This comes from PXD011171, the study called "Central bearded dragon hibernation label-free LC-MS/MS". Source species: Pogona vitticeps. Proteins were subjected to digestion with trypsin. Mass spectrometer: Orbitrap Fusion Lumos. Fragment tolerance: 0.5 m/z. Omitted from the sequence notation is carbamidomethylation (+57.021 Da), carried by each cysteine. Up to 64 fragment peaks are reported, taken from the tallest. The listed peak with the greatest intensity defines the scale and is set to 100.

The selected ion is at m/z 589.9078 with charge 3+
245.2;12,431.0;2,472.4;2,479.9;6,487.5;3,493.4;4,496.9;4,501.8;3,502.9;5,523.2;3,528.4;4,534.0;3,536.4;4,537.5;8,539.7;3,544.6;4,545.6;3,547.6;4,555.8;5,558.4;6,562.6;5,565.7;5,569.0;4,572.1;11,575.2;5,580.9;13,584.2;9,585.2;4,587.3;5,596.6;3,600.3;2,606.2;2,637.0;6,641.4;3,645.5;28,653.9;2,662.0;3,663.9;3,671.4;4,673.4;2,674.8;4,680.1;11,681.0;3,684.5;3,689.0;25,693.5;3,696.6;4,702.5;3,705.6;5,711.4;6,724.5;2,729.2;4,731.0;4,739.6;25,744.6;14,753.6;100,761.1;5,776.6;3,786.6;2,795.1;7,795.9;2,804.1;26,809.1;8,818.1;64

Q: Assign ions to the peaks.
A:
804.1	y14++
645.5	b11++
689.0	b12++ +S
753.6	b13++ +E
818.1	b14++ +E
245.2	y2-H2O+
744.6	b13-H2O++
809.1	b14-H2O++
584.2	p-H2O+++

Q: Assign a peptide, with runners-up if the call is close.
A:
* CSVPSRRDESDSEED [0.99]

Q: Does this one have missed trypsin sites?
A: Cleavage did not occur after R6 and R7; the total is 2.

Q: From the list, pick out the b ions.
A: b11, b12, b13 and b14.